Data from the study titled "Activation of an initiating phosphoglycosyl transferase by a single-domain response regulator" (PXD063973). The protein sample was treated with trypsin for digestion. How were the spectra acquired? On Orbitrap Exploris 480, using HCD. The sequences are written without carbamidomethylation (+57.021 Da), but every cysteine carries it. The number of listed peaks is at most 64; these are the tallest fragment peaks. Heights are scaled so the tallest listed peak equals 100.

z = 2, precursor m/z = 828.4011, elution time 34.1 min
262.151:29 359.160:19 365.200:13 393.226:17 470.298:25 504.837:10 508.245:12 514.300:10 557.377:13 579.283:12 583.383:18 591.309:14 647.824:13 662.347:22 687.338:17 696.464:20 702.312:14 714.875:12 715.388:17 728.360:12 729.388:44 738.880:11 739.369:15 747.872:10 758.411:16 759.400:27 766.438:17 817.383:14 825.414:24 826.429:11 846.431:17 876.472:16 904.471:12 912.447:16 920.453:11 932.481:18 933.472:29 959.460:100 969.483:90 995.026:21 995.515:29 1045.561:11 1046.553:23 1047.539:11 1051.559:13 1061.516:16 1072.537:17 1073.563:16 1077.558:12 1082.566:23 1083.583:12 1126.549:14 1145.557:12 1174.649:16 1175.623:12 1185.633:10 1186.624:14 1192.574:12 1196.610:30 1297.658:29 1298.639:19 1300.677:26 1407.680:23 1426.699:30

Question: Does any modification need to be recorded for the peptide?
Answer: None to report.

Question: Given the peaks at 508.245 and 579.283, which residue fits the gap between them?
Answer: Peak-to-peak difference 71.038; matches alanine (A), residue mass 71.037.

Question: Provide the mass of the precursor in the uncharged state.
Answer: The expression (m/z − 1.00728) × 2 evaluates to 1654.788 Da.

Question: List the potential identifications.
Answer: TQETNLGSFVADAFR (confident)

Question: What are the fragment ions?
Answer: 359.160 (b(3)); 393.226 (y(3)); 508.245 (y(4)); 579.283 (y(5)); 687.338 (b(6)); 825.414 (y(7)); 912.447 (y(8)); 969.483 (y(9)); 1082.566 (y(10)); 1196.610 (y(11)); 1297.658 (y(12)); 1426.699 (y(13))
Probably mixed in: LLKDLLPVMDNLDR, 2+, precursor 827.96. Ions: 470.298 (b(4)); 583.383 (b(5)); 696.464 (b(6)); 959.460 (y(8)); 1185.633 (y(10))